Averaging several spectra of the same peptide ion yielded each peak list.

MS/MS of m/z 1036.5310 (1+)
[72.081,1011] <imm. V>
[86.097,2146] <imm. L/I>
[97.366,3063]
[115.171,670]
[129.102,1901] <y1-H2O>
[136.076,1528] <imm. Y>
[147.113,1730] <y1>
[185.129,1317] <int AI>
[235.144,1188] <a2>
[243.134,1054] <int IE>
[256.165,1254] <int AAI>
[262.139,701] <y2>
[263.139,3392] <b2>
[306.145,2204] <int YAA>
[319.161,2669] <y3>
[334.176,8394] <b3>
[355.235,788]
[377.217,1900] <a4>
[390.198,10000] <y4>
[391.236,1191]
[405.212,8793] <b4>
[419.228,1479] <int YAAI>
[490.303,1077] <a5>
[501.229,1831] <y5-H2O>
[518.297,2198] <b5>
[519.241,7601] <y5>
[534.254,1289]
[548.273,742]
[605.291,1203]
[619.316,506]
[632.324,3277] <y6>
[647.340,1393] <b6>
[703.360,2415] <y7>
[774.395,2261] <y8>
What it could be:
- VYAAIEAGDK | 99%
Modified residues: none
Chemical formula: C46H73N11O16
Monoisotopic mass: 1035.5237 Da
Backbone bonds with an ion: 8 of 9
From protein: Small ribosomal subunit protein bS20 (rpsT, P0A7U7)
Position in protein: 35-44
Organism: Escherichia coli

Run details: Source species: Escherichia coli. The fragmentation method was HCD.